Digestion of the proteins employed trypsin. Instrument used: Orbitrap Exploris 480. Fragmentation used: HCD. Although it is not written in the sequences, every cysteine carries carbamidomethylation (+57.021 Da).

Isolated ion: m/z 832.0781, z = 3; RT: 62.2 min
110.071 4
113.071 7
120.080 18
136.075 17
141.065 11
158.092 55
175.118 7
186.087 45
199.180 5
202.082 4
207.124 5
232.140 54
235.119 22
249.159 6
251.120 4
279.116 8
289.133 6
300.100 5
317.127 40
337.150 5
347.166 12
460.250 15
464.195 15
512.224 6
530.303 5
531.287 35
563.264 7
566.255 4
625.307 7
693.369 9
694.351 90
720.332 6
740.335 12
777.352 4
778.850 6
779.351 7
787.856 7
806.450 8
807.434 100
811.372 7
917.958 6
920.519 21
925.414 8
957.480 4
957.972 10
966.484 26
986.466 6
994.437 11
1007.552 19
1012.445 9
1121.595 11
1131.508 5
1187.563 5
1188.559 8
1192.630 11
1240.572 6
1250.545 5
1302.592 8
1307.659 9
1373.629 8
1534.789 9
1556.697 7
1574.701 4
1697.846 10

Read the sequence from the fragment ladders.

From precursor m/z 832.0781 and charge 3+, the neutral mass comes to 2493.212 Da.

Starting from water plus a proton (19.018), the y series reads from the C-terminus:
y1 175.118: +156.100 = R
y2 232.140: +57.022 = G
y3 347.166: +115.026 = a mass that would fit D
y4 460.250: +113.084 = L/I
y5 531.287: +71.037 = A
y6 694.351: +163.064 = Y
y7 807.434: +113.083 = L/I
y8 920.519: +113.085 = L/I
y9 1007.552: +87.033 = S
y10 1121.595: +114.043 = N
y11 1192.630: +71.035 = A
y12 1307.659: +115.029 = a mass that would fit D
y14 1534.789: +227.130 = maybe A + R, or L/I + N, or Q + V; order not shown
y15 1697.846: +163.057 = Y
Remaining mass between the last y ion and MH+: 796.37 = an open gap

Start at 1.007 (a proton) and follow the b series from the N-terminus:
b2 186.087: +185.080 = maybe A + N, or G + Q; order not shown
b3 317.127: +131.040 = M
b4 464.195: +147.068 = F
b5 563.264: +99.069 = V
b? 1187.563: +624.299 = an open gap
b? 1302.592: +115.029 = a mass that would fit D
b? 1373.629: +71.037 = A
b? 1574.701: +201.072 = maybe N + S; order not shown

Joining the ladders at b 563.264 and y 1697.846: 234.12 = maybe A + Y, or F + S, or H + P; order not shown

The steps fix <185.080>MFV<234.12>Y<227.130><115.029>ANSLLYAL<115.026>GR, where a mass stands for residues that they leave open. L is written for L/I.

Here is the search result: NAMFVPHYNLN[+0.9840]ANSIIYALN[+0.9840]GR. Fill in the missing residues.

The gap of 185.080 is NA, calculated 185.080.
The gap of 234.12 is PH, calculated 234.112.
The gap of 227.130 is NL, calculated 227.127.
The gap of 115.029 is N[+0.9840], calculated 115.027.
The gap of 115.026 is N[+0.9840], calculated 115.027.
Peptide mass: 2493.211 Da (calculated).

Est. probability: 0.95
What each peak is: 110.071 -> H immonium, 120.080 -> F immonium, 136.075 -> Y immonium, 158.092 -> a(2), 175.118 -> y(1), 186.087 -> b(2), 202.082 -> int NS, 207.124 -> int PH-CO, 232.140 -> y(2), 235.119 -> int PH, 251.120 -> int MF-CO, 279.116 -> int MF, 289.133 -> a(3), 300.100 -> b(3)-NH3, 317.127 -> b(3), 347.166 -> y(3), 460.250 -> y(4), 464.195 -> b(4), 512.224 -> int PHYN, 531.287 -> y(5), 563.264 -> b(5), 625.307 -> int PHYNL, 694.351 -> y(6), 740.335 -> int PHYNLN[+0.9840], 778.850 -> b(14)-H2O++, 779.351 -> b(14)-H2O++ isotope, 787.856 -> b(14)++, 807.434 -> y(7), 917.958 -> y(16)++, 920.519 -> y(8), 957.480 -> y(17)-H2O++, 957.972 -> y(17)-NH3++, 966.484 -> y(17)++, 1007.552 -> y(9), 1121.595 -> y(10), 1187.563 -> b(10), 1192.630 -> y(11), 1302.592 -> b(11), 1307.659 -> y(12), 1373.629 -> b(12), 1534.789 -> y(14), 1556.697 -> b(14)-H2O, 1574.701 -> b(14), 1697.846 -> y(15)